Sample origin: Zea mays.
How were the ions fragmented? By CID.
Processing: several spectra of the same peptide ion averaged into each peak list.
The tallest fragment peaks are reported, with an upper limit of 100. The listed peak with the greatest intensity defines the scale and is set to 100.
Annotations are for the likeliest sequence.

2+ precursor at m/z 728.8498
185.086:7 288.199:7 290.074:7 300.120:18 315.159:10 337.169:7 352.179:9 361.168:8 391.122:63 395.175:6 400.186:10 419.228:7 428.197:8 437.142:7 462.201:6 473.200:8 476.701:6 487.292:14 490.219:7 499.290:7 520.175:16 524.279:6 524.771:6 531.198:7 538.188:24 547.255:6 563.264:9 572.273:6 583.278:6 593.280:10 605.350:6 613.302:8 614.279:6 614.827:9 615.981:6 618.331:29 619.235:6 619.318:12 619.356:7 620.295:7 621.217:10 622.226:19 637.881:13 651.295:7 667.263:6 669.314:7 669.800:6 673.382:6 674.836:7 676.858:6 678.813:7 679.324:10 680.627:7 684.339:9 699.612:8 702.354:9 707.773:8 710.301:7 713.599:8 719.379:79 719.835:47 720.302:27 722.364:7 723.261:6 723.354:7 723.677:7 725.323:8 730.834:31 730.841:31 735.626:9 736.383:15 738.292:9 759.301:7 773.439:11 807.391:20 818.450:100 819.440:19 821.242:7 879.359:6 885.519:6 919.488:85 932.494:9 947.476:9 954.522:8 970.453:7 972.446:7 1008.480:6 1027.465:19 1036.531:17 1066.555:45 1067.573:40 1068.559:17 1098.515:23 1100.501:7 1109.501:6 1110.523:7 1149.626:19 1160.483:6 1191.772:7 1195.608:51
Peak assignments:
288.20 y(2) +LR
487.29 y(4) +QA
618.33 y(5) +M
719.38 y(6) +T
818.45 y(7) +V
919.49 y(8) +T
1066.56 y(9) +F
1195.61 y(10) +E
391.12 b(3) +TC(+57.02)E
538.19 b(4) +F
702.35 y(6)-NH3
524.77 y(9)-H2O 2+
669.31 y(11)-H2O 2+
669.80 y(11)-NH3 2+
520.18 b(4)-H2O
719.84 precursor-H2O 2+
290.07 int C(+57.02)E
437.14 int C(+57.02)EF
819.44 y(7) iso1
1067.57 y(9) iso1
1068.56 y(9) iso2
Top hit: TC(+57.02)EFTVTMQALR (prob. 99%)
Formula: C61H101N17O20S2; Calculated mass: 1455.6850 Da; Stretches of unproven order: T1-C2, Q9-A10, L11-R12